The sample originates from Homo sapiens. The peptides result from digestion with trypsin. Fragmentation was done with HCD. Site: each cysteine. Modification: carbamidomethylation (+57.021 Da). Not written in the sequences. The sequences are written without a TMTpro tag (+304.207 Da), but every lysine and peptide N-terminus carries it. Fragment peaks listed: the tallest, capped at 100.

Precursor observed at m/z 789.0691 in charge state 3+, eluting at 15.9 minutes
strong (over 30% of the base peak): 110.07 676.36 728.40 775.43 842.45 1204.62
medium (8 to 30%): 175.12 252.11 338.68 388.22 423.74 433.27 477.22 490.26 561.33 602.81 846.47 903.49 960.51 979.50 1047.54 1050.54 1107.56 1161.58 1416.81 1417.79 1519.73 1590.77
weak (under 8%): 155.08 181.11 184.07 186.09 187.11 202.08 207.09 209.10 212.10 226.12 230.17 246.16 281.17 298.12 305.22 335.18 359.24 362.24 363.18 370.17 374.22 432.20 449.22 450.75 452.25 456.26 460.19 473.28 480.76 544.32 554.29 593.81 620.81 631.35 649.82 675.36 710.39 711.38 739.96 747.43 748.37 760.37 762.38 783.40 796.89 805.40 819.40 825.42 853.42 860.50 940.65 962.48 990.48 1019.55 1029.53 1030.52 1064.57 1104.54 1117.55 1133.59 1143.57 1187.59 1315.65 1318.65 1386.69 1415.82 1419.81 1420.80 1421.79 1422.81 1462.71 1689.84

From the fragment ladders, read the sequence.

The precursor ion at m/z 789.0691 carries charge 3+, so its neutral mass is 2364.185 Da.

The y ions, taken from the C-terminus, build up from water plus a proton (19.018):
y1 175.12: +156.10 = R
y2 246.16: +71.04 = A
y3 359.24: +113.08 = L/I
y4 473.28: +114.04 = N
y5 544.32: +71.04 = A
y6 631.35: +87.03 = S
y7 728.40: +97.05 = P
y8 842.45: +114.05 = N
y9 979.50: +137.05 = H
y10 1050.54: +71.04 = A
y11 1107.56: +57.02 = G
y12 1204.62: +97.06 = P
y13 1318.65: +114.03 = N
y15 1462.71: +144.06 = possibly G + S
y16 1519.73: +57.02 = G
y17 1590.77: +71.04 = A
y18 1689.84: +99.07 = V
Final y -> MH+: 675.35 = a gap (residues unknown)

From the N-terminus, the b series, with one proton (1.007) as its origin:
b1 362.24: +361.23 = G with the terminal +304.21
b2 433.27: +71.03 = A
b3 561.33: +128.06 = Q
b4 676.36: +115.03 = D
b5 775.43: +99.07 = V
b6 846.47: +71.04 = A
b7 903.49: +57.02 = G
b8 960.51: +57.02 = G
b9 1047.54: +87.03 = S
b10 1161.58: +114.04 = N
b12 1315.65: +154.07 = possibly G + P
b13 1386.69: +71.04 = A

The assignment is GAQDVAGGSNPGAHNPSANLAR, and calculation gives its mass as 2364.186 Da. Telling L from I takes more than these masses.

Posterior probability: 99%
Explained peaks: 110.07 (imm. H), 155.08 (internal PG), 175.12 (y1), 181.11 (internal AH-CO), 184.07 (internal SN-H2O), 186.09 (internal AN), 202.08 (internal SN), 209.10 (internal AH), 212.10 (internal NP), 226.12 (internal PGA), 246.16 (y2), 252.11 (internal HN), 305.22 (cleaved tag), 359.24 (y3), 362.24 (b1), 363.18 (internal PGAH), 370.17 (internal NPSA), 433.27 (b2), 456.26 (y4-NH3), 473.28 (y4), 477.22 (internal PGAHN), 490.26 (y9^2), 544.32 (y5), 554.29 (y11^2), 561.33 (b3), 593.81 (y12-H2O^2), 602.81 (y12^2), 631.35 (y6), 676.36 (b4), 710.39 (y7-H2O), 711.38 (y7-NH3), 728.40 (y7), 747.43 (a5), 760.37 (y16^2), 762.38 (b14^2), 775.43 (b5), 783.40 (precursor-NH3^3), 819.40 (b15^2), 825.42 (y8-NH3), 842.45 (y8), 846.47 (b6), 903.49 (b7), 960.51 (b8), 962.48 (y9-NH3), 979.50 (y9), 1019.55 (a9), 1029.53 (b9-H2O), 1030.52 (b9-NH3), 1047.54 (b9), 1050.54 (y10), 1107.56 (y11), 1133.59 (a10), 1143.57 (b10-H2O), 1161.58 (b10), 1187.59 (y12-NH3), 1204.62 (y12), 1315.65 (b12), 1318.65 (y13), 1386.69 (b13), 1462.71 (y15), 1519.73 (y16), 1590.77 (y17), 1689.84 (y18)